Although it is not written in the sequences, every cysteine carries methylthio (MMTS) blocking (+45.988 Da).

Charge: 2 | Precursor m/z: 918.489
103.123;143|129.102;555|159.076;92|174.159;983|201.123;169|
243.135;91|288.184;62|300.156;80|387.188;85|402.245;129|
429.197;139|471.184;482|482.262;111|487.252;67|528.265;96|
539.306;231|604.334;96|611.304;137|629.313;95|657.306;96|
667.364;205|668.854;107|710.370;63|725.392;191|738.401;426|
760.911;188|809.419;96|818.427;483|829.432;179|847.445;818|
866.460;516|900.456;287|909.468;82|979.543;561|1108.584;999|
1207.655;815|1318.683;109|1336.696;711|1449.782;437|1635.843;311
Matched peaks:
y3 +NLR: 402.245
y4 +H: 539.306
y5 +Q: 667.364
y6 +A: 738.401
y7 +Q: 866.460
y8 +L: 979.543
y9 +E: 1108.584
y10 +V: 1207.655
y10(2+): 604.334
y11 +E: 1336.696
y11(2+): 668.854
y12 +L: 1449.782
y12(2+): 725.392
y13(2+) +A: 760.911
y14 +N[Deamidated]: 1635.843
y14(2+): 818.427
b2 +TV: 201.123
b4 +N[Deamidated]A: 387.188
b6 +LE: 629.313
y11-18: 1318.683
y14-18(2+): 809.419
b5-18: 482.262
b6-18: 611.304
b7-18: 710.370
int. LE: 243.135
int. N[Deamidated]AL: 300.156
int. N[Deamidated]ALE: 429.197
Proposed sequence: TVN[Deamidated]ALEVELQAQHNLR (very high)
Calculated mass: 1834.9537 Da
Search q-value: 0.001

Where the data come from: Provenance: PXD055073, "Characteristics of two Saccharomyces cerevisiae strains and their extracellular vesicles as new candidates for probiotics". The sample was prepared from Saccharomyces cerevisiae. Experimental condition: material: extracellular vesicles. Digestion was done with trypsin. Note that the instrument was Q Exactive.